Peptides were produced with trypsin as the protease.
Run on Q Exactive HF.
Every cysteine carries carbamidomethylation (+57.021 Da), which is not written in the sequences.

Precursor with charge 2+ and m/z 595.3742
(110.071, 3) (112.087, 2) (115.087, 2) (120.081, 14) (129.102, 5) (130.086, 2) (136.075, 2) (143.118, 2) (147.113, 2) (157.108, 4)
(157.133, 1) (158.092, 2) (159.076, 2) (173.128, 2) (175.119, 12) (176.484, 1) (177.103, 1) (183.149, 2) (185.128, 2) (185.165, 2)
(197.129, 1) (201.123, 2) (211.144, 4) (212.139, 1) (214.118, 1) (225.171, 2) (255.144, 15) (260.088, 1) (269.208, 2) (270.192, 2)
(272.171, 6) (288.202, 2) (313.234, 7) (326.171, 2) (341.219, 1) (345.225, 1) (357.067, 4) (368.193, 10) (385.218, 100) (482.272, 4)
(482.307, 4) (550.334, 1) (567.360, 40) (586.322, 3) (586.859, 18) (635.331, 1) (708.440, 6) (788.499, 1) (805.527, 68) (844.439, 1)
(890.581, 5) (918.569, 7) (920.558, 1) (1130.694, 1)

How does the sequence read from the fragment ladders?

Since the precursor at m/z 595.3742 has charge 2+, its neutral mass is 1188.734 Da.

y series from the C-terminal end, starting value H2O + H+ (19.018):
y1 175.119: +156.101 = R
y2 272.171: +97.052 = P
y4 482.307: +210.136 = a gap, perhaps L/I + P
y ion 805.527: +323.220 = an open gap
y ion 920.558: +115.031 = D
What is left from the last y ion to MH+: 269.18 = a gap, perhaps L/I + R

b ladder, starting at 1.007 for a proton, read from the N-terminus:
b2 270.192: +269.185 = a gap, perhaps L/I + R
b3 385.218: +115.026 = D
b4 482.272: +97.054 = P
b6 708.440: +226.168 = perhaps L/I + L/I
b8 918.569: +210.129 = a gap, perhaps L/I + P
From the last b ion to the whole peptide (MH+ - H2O): 253.16 = a gap, perhaps P + R

From these steps alone: {269.185}DP{226.168}{210.129}PR.

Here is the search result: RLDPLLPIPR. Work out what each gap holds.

269.185 = RL (calculated 269.185)
226.168 = LL (calculated 226.168)
210.129 = PI (calculated 210.137)
Whole peptide: calculated 1188.734 Da, measured 1188.734.

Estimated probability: 99%
Assigned peaks: 112.087 immonium R-NH3 | 157.108 y1-H2O | 158.092 y1-NH3 | 175.119 y1 | 183.149 internal PL-CO | 211.144 internal PL | 255.144 y2-NH3 | 270.192 b2 | 272.171 y2 | 326.171 internal LDP | 368.193 b3-NH3 | 385.218 b3 | 482.272 b4 | 482.307 y4 | 586.859 parent-NH3^2 | 708.440 b6 | 788.499 y7-NH3 | 805.527 y7 | 890.581 a8 | 918.569 b8 | 920.558 y8